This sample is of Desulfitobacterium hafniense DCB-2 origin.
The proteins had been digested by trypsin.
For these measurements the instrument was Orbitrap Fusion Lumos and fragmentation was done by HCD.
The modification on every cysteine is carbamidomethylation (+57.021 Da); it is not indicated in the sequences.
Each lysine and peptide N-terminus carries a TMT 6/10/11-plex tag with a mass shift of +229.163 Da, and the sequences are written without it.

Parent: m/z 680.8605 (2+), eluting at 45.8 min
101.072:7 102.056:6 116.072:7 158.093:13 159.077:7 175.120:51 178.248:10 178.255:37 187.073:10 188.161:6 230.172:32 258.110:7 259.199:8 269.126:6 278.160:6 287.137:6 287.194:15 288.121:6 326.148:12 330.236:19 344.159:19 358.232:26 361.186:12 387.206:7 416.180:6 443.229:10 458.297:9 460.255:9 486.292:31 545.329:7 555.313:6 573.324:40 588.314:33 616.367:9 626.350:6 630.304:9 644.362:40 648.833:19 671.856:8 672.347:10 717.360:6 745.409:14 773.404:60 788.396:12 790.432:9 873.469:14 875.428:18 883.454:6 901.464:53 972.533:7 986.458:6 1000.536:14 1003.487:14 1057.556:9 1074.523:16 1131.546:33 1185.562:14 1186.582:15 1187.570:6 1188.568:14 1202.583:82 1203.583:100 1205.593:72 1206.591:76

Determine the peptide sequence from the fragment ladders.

The precursor has m/z 680.8605 and charge 2+, which gives a neutral mass of 1359.706 Da.

Reading from the C-terminal end, the y series starts at water plus a proton (19.018):
y1 175.120: +156.102 = R
y 361.186: +186.066 = tentatively W, or A + D, or E + G, order unknown
y 460.255: +99.069 = V
y 588.314: +128.059 = Q
y 717.360: +129.046 = E
y 788.396: +71.036 = A
y 875.428: +87.032 = S
y 1003.487: +128.059 = Q
y 1074.523: +71.036 = A
Last y -> MH+ (whole peptide): 286.19 = G with the terminal +229.16

The b ions, taken from the N-terminus, build up from a proton (1.007):
b1 287.194: +286.187 = G with the terminal +229.16
b2 358.232: +71.038 = A
b3 486.292: +128.060 = Q
b4 573.324: +87.032 = S
b5 644.362: +71.038 = A
b6 773.404: +129.042 = E
b7 901.464: +128.060 = Q
b8 1000.536: +99.072 = V
b9 1057.556: +57.020 = G
Last b -> MH+ - H2O (whole peptide): 285.15 = tentatively E + R, or V + W, order unknown

Across the two ladders, b 1057.556 to the complement of y 175.120: 129.04 = E

Answer: the peptide is GAQSAEQVGER, with calculated mass 1359.695 Da.

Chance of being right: 99%
Peak assignments:
Q immonium: 101.072
E immonium: 102.056
y1-NH3: 158.093
internal SA: 159.077
y1: 175.120
internal GE: 187.073
tag ion: 230.172
internal EQ: 258.110
a1: 259.199
y2-NH3: 287.137
b1: 287.194
internal SAE: 288.121
a2: 330.236
y3-NH3: 344.159
b2: 358.232
y3: 361.186
internal QSAE: 416.180
y4-NH3: 443.229
a3: 458.297
y4: 460.255
b3: 486.292
a4: 545.329
b4-H2O: 555.313
b4: 573.324
y5: 588.314
a5: 616.367
b5-H2O: 626.350
b5: 644.362
precursor-H2O(2+): 671.856
precursor-NH3(2+): 672.347
y6: 717.360
a6: 745.409
b6: 773.404
y7: 788.396
a7: 873.469
y8: 875.428
b7-H2O: 883.454
b7: 901.464
a8: 972.533
y9-NH3: 986.458
b8: 1000.536
y9: 1003.487
b9: 1057.556
y10: 1074.523